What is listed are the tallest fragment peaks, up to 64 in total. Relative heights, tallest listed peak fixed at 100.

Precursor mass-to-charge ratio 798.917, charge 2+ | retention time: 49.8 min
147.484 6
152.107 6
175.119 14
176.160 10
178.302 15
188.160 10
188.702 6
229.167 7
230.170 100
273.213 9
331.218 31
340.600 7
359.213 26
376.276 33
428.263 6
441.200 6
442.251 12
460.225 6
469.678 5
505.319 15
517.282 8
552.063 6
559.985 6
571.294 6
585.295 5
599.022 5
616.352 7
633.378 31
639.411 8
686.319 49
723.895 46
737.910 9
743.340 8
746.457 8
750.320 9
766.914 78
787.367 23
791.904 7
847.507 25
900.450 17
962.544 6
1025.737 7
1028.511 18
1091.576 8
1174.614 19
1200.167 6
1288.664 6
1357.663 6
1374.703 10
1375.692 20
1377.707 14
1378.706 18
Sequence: (tmt)-EM(ox)EDTIQEK(tmt)
Match probability: 99%
Mods: a TMT 6/10/11-plex tag on the N-terminus, oxidation on M2 and a TMT 6/10/11-plex tag on K9
Elemental formula: C61[13C]8H115N13[15N]2O25S
Calculated mass: 1595.8118 Da
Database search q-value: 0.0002
Protein match: Dystonin (Dst, Q91ZU6)
Residues: 4286-4294
Protein's organism: Mus musculus
Peak assignments:
147.484 6 ?
152.107 6 ?
175.119 14 ?
176.160 10 ?
178.302 15 ?
188.160 10 ?
188.702 6 ?
229.167 7 ?
230.170 100 tag ion
273.213 9 ?
331.218 31 a1+
340.600 7 ?
359.213 26 b1+
376.276 33 y1+
428.263 6 ?
441.200 6 ?
442.251 12 b2-CH4SO+
460.225 6 ?
469.678 5 ?
505.319 15 y2+
517.282 8 ?
552.063 6 ?
559.985 6 ?
571.294 6 b3-CH4SO+
585.295 5 ?
599.022 5 ?
616.352 7 y3-NH3+
633.378 31 y3+
639.411 8 ?
686.319 49 b4-CH4SO+
723.895 46 ?
737.910 9 ?
743.340 8 ?
746.457 8 y4+
750.320 9 b4+
766.914 78 p-CH4SO++
787.367 23 b5-CH4SO+
791.904 7 ?
847.507 25 y5+
900.450 17 b6-CH4SO+
962.544 6 y6+
1025.737 7 ?
1028.511 18 b7-CH4SO+
1091.576 8 y7+
1174.614 19 y8-CH4SO+
1200.167 6 ?
1288.664 6 ?
1357.663 6 ?
1374.703 10 ?
1375.692 20 ?
1377.707 14 ?
1378.706 18 ?

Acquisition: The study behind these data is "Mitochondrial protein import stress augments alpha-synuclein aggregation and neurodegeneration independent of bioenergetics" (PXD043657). Derived from Mus musculus. The sample: material: spinal cord, Triton X-100 insoluble fraction; extract: 0.5% Triton X-100 insoluble fraction. Digestion protease: trypsin. Data were collected on Orbitrap Fusion Lumos.